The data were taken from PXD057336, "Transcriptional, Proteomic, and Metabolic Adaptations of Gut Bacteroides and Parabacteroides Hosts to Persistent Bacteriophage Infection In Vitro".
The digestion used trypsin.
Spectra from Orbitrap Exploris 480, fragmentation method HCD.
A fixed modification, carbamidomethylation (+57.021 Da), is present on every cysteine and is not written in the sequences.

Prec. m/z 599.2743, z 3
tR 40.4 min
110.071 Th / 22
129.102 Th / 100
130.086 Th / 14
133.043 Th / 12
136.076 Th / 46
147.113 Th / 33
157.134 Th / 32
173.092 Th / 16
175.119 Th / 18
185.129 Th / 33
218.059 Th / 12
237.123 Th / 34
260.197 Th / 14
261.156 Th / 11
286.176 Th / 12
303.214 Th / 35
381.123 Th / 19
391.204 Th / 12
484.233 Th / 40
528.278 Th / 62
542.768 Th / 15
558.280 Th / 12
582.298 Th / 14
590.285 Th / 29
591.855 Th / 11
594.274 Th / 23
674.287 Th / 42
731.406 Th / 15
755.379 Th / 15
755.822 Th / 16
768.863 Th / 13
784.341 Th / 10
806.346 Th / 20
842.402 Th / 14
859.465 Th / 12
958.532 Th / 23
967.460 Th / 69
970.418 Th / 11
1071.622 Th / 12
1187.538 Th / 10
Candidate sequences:
#1 LATYCGYPDAEHDKR (confidence 99%)
Modified residues: only the fixed ones | Calculated mass: 1794.7995 Da | Intensity explained: 51% | Bond coverage: 8 of 14 | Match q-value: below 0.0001 | Order not fixed by the main ion series: L1-A2, G6-Y7, P8-D9, A10-D13
Peak annotations: Imm-H 110.071 | Imm-C(cam) 133.043 | Imm-Y 136.076 | a2 157.134 | internal-AT 173.092 | y1 175.119 | b2 185.129 | internal-CG 218.059 | b3 286.176 | y2 303.214 | internal-YCG 381.123 | y8(2+) 484.233 | y10(2+) 594.274 | y11(2+) 674.287 | y6 755.379 | y12(2+) 755.822 | y13(2+) 806.346 | y8 967.460 | y10 1187.538